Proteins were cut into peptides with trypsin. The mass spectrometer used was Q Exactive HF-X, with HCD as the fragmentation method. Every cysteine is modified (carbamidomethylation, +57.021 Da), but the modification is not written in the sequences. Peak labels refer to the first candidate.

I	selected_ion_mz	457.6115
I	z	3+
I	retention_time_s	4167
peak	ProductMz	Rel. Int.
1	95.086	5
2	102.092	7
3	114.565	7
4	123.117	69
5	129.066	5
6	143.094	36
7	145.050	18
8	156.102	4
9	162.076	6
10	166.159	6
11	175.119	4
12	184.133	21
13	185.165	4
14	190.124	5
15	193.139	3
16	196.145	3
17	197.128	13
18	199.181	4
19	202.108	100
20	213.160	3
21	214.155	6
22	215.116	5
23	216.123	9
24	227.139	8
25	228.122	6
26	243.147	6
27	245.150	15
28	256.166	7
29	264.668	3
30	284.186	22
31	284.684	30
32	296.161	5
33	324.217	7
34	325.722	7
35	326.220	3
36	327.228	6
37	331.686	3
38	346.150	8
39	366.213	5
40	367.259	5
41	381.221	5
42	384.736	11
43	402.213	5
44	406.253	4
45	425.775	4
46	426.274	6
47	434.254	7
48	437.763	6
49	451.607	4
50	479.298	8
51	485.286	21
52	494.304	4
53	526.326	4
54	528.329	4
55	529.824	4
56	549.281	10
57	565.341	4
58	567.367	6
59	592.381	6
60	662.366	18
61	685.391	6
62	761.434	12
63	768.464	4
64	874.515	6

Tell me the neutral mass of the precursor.
That works out to 1369.813 Da: (m/z − 1.00728) × 3.

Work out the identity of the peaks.
175.119 [y1], 214.155 [a2], 296.161 [b3-NH3], 331.686 [y5 2+], 366.213 [b4-H2O], 381.221 [y6 2+], 434.254 [y3], 437.763 [y7 2+], 451.607 [precursor-H2O 3+], 479.298 [b5-H2O], 494.304 [y8 2+], 529.824 [y9 2+], 549.281 [y4], 565.341 [y10 2+], 592.381 [b6-H2O], 662.366 [y5], 761.434 [y6], 874.515 [y7]

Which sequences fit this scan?
QIAALLVLDKMR
Reliability: near certain, 99%

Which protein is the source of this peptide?
CbbX protein (cbbX, D8LPQ0), residues 155 to 166.